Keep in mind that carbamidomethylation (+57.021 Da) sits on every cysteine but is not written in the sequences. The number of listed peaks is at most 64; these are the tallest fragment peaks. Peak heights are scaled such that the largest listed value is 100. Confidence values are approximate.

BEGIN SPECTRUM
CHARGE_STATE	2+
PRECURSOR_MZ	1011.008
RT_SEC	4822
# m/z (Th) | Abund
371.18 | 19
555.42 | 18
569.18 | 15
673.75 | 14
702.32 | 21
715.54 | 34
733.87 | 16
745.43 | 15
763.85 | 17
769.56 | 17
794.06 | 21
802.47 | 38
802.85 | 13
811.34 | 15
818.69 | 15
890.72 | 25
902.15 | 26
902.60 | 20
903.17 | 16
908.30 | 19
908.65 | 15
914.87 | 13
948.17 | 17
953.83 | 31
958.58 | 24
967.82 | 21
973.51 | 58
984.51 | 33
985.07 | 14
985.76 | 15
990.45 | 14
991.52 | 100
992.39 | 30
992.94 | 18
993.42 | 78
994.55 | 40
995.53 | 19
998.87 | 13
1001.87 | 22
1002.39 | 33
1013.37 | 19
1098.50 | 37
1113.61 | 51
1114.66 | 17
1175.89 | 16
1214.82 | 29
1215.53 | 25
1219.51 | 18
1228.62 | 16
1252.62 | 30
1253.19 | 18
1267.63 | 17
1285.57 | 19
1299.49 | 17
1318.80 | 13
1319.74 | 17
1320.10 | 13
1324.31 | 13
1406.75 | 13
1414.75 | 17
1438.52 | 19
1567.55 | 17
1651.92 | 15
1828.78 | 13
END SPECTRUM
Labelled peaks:
y3	371.18
y6	715.54
y7	802.47
b9	908.30
b10-H2O	991.52
b10-H2O 13C	992.39
precursor-H2O++	1002.39
y10	1113.61
y10 13C	1114.66
y11	1214.82
b12	1219.51
y12-H2O	1267.63
y12	1285.57
y13	1414.75
Peptide: AYSTLAEATTPLSSQEPVR (confidence 90%)
Modified residues: none
Chemical formula: C87H141N23O32
Calculated mass: 2020.0113 Da
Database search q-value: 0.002

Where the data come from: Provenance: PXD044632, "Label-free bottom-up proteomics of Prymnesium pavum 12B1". This sample is of Prymnesium parvum origin. Recorded for this sample: strain: 12B1; material: lyophilized cell pellet; extract: tryptic peptides (urea/SDS lysate). The protease used was trypsin. Data were collected with CID fragmentation on Orbitrap Fusion. Expect fragment mass errors of up to 0.5 m/z.